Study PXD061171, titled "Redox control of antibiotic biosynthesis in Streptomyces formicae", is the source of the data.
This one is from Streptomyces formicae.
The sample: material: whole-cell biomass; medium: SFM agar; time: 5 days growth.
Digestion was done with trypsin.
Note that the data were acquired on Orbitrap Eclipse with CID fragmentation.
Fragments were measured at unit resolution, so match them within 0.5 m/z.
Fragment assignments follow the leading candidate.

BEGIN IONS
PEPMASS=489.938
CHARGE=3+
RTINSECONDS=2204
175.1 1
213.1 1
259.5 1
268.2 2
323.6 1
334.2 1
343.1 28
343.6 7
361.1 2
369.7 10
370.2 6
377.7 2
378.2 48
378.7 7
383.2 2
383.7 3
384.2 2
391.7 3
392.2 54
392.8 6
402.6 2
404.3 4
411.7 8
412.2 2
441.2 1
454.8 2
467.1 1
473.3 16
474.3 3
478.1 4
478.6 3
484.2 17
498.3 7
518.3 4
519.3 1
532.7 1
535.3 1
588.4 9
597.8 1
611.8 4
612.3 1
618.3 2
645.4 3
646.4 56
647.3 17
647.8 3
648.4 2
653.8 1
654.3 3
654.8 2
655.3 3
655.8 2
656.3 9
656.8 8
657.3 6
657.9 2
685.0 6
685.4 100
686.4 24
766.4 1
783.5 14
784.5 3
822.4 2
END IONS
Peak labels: 343.1 = y7++ | 392.2 = b4++ | 404.3 = b1 | 411.7 = y8++ | 473.3 = y5 | 474.3 = y5 isotope | 484.2 = precursor-H2O+++ | 498.3 = b6++ | 518.3 = b2 | 519.3 = b2 isotope | 588.4 = y6 | 611.8 = b9++ | 646.4 = b3 | 685.4 = y7 | 686.4 = y7 isotope | 783.5 = b4 | 784.5 = b4 isotope
Putative peptide: [TMTpro]-VNQHPDGGIAR (99%)
Elemental formula: C56[13C]7H103N19[15N]2O19
Matched intensity: 64%
Bond coverage: 7 of 10
Taxon: Streptomyces formicae
Stretches of unproven order: G7-I9, A10-R11